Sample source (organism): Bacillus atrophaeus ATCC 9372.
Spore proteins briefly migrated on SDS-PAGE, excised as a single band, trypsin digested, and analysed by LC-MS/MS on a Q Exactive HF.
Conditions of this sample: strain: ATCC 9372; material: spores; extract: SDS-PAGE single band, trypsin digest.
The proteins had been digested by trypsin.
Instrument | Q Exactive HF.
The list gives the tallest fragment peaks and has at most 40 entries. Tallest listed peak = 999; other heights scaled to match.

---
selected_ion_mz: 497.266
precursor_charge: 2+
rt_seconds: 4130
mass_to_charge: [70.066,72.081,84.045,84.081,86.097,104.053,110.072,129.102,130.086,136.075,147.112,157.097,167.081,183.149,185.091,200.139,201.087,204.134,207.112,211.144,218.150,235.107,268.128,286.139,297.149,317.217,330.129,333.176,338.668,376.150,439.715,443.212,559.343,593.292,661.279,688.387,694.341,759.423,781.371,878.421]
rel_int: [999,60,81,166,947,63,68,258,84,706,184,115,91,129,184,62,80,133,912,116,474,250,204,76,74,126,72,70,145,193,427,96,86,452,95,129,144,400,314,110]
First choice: AYAEELLGK
Confidence: secure
Mods: none; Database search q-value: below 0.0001; Taxon: Bacillus atrophaeus; Observed mass: 992.517 Da
Peak identities: 86.097 [immonium L/I], 207.112 [a2], 136.075 [immonium Y], 759.423 [y7], 129.102 [y1-H2O], 235.107 [b2], 147.112 [y1], 84.081 [immonium K-NH3], 204.134 [y2], 688.387 [y6], 317.217 [y3], 443.212 [int(AEEL)], 559.343 [y5], 130.086 [y1-NH3], 84.045 [immonium E-H2O], 201.087 [int(AE)], 330.129 [int(AEE)]